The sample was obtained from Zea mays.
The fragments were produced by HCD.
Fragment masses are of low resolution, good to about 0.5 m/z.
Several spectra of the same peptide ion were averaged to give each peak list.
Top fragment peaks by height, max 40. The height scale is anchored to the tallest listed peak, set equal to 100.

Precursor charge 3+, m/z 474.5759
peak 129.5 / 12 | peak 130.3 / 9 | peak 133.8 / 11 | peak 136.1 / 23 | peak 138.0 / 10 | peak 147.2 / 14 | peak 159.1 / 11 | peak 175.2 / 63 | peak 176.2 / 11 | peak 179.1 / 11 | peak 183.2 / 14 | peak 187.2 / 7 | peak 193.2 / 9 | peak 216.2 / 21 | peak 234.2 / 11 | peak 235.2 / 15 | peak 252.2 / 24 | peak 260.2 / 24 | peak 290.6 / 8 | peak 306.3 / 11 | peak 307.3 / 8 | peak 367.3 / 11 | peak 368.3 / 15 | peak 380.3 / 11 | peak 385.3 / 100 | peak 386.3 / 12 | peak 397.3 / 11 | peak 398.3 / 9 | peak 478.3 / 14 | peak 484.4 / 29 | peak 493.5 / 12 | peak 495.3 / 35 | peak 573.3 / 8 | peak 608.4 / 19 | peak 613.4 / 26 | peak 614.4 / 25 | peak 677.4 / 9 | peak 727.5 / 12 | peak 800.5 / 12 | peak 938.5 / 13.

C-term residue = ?
Arginine [R].

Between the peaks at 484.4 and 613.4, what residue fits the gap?
The observed gap, 129.0, agrees with the residue mass of glutamate (E), 129.0.

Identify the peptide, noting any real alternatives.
{"NHQDISNEVPIR": "99%"}

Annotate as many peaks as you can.
175.2	y1
193.2	y3^2+
235.2	b2-17
252.2	b2
367.3	y3-18
368.3	y3-17
380.3	b3
385.3	y3
386.3	y3 isotope
478.3	b4-17
484.4	y4
495.3	b4
608.4	b5
613.4	y5
727.5	y6
938.5	b8

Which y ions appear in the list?
y1, y3, y4, y5 and y6.

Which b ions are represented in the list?
b2, b3, b4, b5 and b8.

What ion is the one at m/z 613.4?
The ion y5 gives the peak at m/z 613.4; it corresponds to the last 5 residues (EVPIR), charge 1+.

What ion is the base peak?
The annotation at m/z 385.3 is y3, which stands for the last 3 residues (PIR), charge 1+.